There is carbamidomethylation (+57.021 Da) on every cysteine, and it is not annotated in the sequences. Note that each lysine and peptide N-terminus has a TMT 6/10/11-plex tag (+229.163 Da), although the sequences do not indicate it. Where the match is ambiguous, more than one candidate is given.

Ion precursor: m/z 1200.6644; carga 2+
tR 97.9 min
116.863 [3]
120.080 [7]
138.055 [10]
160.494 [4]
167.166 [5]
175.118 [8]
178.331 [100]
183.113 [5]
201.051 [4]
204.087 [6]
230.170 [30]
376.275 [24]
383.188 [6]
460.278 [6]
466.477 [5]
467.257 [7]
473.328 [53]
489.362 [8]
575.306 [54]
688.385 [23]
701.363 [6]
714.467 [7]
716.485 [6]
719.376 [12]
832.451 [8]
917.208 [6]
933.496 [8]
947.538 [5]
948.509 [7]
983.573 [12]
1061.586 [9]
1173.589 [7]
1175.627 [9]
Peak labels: 230.17 -> cleaved tag | 376.28 -> y1+ | 460.28 -> b2+ | 473.33 -> y2+ | 575.31 -> b3+ | 688.39 -> b4+ | 714.47 -> y4+ | 948.51 -> b6+ | 983.57 -> y7+ | 1061.59 -> b7+ | 1175.63 -> b8+
Candidates:
#1 VMDIPYLNLEGPDLQPK [99%]
Modifications: only the fixed ones
Elemental formula: C104[13C]8H180N22[15N]2O31S
Mass error: -1.4 ppm
Explained intensity: 50%
Source protein: Poly(A)-specific ribonuclease PARN (PARN, O95453)
Residues whose order the peaks leave open: V1-M2, P5-Y6, L9-E10, G11-D13, L14-Q15

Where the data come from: The sample comes from Homo sapiens. The sample: material: cultured cells. The protease used was trypsin. Recorded with HCD fragmentation (instrument: Orbitrap Fusion Lumos).